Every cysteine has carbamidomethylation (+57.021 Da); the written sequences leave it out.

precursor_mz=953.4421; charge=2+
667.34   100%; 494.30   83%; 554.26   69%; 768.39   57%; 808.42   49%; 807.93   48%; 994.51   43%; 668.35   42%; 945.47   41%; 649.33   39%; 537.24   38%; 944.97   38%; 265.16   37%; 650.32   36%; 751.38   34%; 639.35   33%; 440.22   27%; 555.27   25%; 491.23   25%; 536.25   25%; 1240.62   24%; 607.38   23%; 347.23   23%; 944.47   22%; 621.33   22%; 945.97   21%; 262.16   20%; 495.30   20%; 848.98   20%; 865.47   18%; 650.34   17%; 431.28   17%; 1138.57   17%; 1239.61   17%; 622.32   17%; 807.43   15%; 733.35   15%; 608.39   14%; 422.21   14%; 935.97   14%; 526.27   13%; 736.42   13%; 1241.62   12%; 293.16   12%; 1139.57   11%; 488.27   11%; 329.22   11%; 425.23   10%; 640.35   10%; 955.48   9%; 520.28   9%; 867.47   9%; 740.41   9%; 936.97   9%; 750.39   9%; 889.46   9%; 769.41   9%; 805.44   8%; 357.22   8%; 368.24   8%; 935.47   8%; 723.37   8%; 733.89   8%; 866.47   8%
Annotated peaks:
y3 +EAK 347.23
y4 +F 494.30
y5 +I 607.38
y6 +E 736.42
y7 +E 865.47
y8 +E 994.51
y10 +GS 1138.57
y11 +T 1239.61
y13++ +NL 733.89
b2 +EY 293.16
b3 +F 440.22
b4 +N 554.26
b5 +L 667.34
b6 +T 768.39
y3-H2O 329.22
b3-H2O 422.21
b4-H2O 536.25
b4-NH3 537.24
b5-H2O 649.33
b6-H2O 750.39
b6-NH3 751.38
b7-H2O 807.43
b7-NH3 808.42
a2 265.16
a4 526.27
a5 639.35
a6 740.41
precursor-H2O++ 944.47
y4 13C 495.30
b4 13C 555.27
b5 13C 668.35
b6 13C 769.41
y7 13C 866.47
y10 13C 1139.57
Best hit: EYFNLTGSEEEIFEAK, 0.99
PTMs: none
Formula: C86H124N18O31
Monoisotopic mass: 1904.8680 Da
Precursor error: +0.9 ppm
Explained intensity: 65%
Bond coverage: 11 of 15
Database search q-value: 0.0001
Protein: Phospholipid-transporting ATPase DNF1 (DNF1, P32660)
Organism: Saccharomyces cerevisiae
Order not shown by the fragments: E1-Y2, G7-S8, E14-K16

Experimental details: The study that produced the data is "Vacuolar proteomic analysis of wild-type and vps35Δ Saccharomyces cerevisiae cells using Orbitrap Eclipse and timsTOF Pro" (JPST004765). The sample under study is from Saccharomyces cerevisiae. Label-free proteomics of vacuoles isolated from wild-type and vps35Δ (retromer-deficient) Saccharomyces cerevisiae BY4741 cells harvested at stationary phase. The aim is to identify retromer cargoes that accumulate on vacuoles when retromer fails and that promote vacuolar membrane curvature linked to lipid droplet degradation. Conditions of this sample: strain: BY4741; material: isolated vacuoles; genotype: vps35 deletion; time: stationary phase. Peptides were produced with trypsin as the protease. Low-resolution MS/MS; allow 0.5 m/z on fragment masses.